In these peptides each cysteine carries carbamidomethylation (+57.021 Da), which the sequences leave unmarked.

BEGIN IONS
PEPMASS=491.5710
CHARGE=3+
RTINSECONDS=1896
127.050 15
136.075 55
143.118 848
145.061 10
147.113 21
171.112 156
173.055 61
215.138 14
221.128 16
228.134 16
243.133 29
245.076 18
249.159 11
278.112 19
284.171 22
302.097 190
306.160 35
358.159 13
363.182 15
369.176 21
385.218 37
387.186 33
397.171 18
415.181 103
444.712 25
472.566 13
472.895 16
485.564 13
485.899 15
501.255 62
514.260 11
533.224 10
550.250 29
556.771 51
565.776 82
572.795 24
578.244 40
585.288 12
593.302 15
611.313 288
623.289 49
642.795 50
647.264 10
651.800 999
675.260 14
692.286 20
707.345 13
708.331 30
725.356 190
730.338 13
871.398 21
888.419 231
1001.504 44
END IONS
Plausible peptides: {"GIGDELYNPETHK": "confident"}
Modifications: none | Calculated monoisotopic mass: 1471.6943 Da | Share of listed intensity explained: 93% | Observed mass: 1471.691 Da
Annotation: 136.075 [Y immonium] | 143.118 [a2] | 145.061 [int. GD-CO] | 147.113 [y1] | 171.112 [b2] | 173.055 [int. GD] | 215.138 [int. EL-CO] | 228.134 [b3] | 243.133 [int. EL] | 245.076 [int. DE] | 278.112 [int. YN] | 284.171 [y2] | 302.097 [int. GDE] | 306.160 [y5^2] | 358.159 [int. DEL] | 363.182 [y6^2] | 385.218 [y3] | 415.181 [int. IGDE] | 444.712 [y7^2] | 472.566 [y12^3] | 472.895 [y12^3 iso1] | 485.564 [precursor-H2O^3] | 485.899 [precursor-NH3^3] | 501.255 [y8^2] | 514.260 [y4] | 556.771 [y9-H2O^2] | 565.776 [y9^2] | 585.288 [b6] | 593.302 [y5-H2O] | 611.313 [y5] | 623.289 [y10^2] | 642.795 [y11-H2O^2] | 651.800 [y11^2] | 707.345 [y6-H2O] | 725.356 [y6] | 730.338 [b7-H2O] | 871.398 [y7-NH3] | 888.419 [y7] | 1001.504 [y8]

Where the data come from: Experimental condition: run type: standard. Fragmentation | HCD. Material: synthetic peptides.